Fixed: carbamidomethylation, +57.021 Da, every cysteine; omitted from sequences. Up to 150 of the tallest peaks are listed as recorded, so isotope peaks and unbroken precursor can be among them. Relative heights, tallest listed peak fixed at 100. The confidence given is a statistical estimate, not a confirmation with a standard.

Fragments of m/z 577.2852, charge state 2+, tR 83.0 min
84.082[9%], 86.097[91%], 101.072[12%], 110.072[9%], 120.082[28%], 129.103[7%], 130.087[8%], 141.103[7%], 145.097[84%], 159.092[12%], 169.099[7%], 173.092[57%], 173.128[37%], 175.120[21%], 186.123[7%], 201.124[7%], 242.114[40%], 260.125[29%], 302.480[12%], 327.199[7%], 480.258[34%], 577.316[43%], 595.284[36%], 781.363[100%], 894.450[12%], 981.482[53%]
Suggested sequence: TASIWDAFSR, probability 0.99
Modified residues: none
Chemical formula: C52H76N14O16
Monoisotopic mass: 1152.5564 Da
Share of listed intensity explained: 83%
Measured neutral mass: 1152.556 Da
Order not shown by the fragments: T1-A2, A7-S9
Annotation: y6 (781.363); immonium L/I (86.097); a2 (145.097); b2 (173.092); y8 (981.482); b3-H2O (242.114); int(SI-CO) (173.128); y5 (595.284); y4 (480.258); b3 (260.125); immonium F (120.082); y1 (175.120); immonium W (159.092); y7 (894.450); int(SI) (201.124)

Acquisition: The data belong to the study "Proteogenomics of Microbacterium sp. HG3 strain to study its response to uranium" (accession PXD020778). organism=Microbacterium sp. Conditions of this sample: strain: HG3. Enzyme used for proteolysis: trypsin. Instrument | Q Exactive HF.